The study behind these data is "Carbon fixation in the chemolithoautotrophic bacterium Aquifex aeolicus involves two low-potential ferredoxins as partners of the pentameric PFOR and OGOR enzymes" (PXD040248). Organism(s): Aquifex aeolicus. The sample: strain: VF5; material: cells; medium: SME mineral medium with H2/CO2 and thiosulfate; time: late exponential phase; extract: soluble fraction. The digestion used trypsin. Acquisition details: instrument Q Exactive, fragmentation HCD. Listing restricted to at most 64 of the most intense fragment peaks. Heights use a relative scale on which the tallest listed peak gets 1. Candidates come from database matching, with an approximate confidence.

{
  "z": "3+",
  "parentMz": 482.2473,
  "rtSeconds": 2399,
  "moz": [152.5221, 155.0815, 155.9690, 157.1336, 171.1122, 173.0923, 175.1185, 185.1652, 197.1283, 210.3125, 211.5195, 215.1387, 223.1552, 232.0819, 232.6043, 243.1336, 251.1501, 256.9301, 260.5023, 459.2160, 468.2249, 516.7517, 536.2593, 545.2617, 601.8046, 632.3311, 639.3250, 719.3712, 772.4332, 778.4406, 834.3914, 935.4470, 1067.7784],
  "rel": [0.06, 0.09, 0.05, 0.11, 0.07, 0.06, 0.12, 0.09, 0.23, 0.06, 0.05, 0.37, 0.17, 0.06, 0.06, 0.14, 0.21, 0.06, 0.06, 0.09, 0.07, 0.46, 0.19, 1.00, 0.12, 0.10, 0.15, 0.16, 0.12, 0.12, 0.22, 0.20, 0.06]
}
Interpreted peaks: 155.08 is int(GP); 171.11 is int(IG); 215.14 is a2; 243.13 is b2; 459.22 is y8-H2O++; 468.22 is y8++; 516.75 is y9++; 536.26 is y10-H2O++; 545.26 is y10++; 601.80 is y11++; 632.33 is y5; 719.37 is y6; 834.39 is y7; 935.45 is y8
Proposed peptide: EIIGPTDSEEARK - firm
Modifications: none; Elemental formula: C60H101N17O24; Monoisotopic mass: 1443.7205 Da; Precursor error: -0.3 ppm; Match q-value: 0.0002; Residues the ladder does not order: E1-I2, E9-K13